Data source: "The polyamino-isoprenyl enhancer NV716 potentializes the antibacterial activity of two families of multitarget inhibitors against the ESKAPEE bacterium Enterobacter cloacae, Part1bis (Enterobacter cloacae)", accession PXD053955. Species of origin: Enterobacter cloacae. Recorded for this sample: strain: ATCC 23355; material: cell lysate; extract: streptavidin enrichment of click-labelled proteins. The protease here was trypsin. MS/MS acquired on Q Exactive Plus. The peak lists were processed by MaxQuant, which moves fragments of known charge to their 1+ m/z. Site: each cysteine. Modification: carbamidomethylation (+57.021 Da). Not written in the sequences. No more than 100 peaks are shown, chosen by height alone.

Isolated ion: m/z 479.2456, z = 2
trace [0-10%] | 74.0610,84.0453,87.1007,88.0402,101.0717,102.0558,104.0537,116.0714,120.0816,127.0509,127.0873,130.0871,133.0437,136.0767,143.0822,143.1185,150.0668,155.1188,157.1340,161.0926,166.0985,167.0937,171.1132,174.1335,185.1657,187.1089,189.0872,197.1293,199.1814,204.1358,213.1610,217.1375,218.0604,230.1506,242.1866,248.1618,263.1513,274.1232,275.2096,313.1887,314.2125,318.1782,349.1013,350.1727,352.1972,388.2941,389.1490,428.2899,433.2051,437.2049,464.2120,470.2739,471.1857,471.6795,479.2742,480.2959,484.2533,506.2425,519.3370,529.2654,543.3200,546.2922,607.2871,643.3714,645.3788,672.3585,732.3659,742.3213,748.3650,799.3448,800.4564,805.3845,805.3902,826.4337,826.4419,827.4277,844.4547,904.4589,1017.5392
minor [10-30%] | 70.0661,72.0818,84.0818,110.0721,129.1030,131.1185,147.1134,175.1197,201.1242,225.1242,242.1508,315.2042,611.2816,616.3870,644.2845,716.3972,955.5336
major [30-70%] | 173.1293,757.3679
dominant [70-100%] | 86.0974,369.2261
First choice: TVLCDPPR, 98%
Modified residues: only the fixed ones | Chemical formula: C40H68N12O13S | Calculated monoisotopic mass: 956.4750 Da | Mass error: +1.8 ppm | Matched intensity: 46% | Bonds covered: 5 of 7 | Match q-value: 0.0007 | Protein match: Erythronate-4-phosphate dehydrogenase (pdxB, A0A7H8UEI9) | Position in protein: 142-149 | Precursor neutral mass: 956.477 Da
Explained peaks: 70.07 -> imm(P) | 72.08 -> imm(V) | 74.06 -> a1 | 86.10 -> imm(L/I) | 87.10 -> imm(L/I) isotope | 88.04 -> imm(D) | 133.04 -> imm(C(cam)) | 173.13 -> a2 | 174.13 -> a2 isotope | 175.12 -> y1 | 185.17 -> internal VL-CO | 201.12 -> b2 | 213.16 -> internal VL | 274.12 -> internal LC | 314.21 -> b3 | 352.20 -> y3-NH3 | 369.23 -> y3 | 389.15 -> internal LCD | 484.25 -> y4 | 644.28 -> y5 | 757.37 -> y6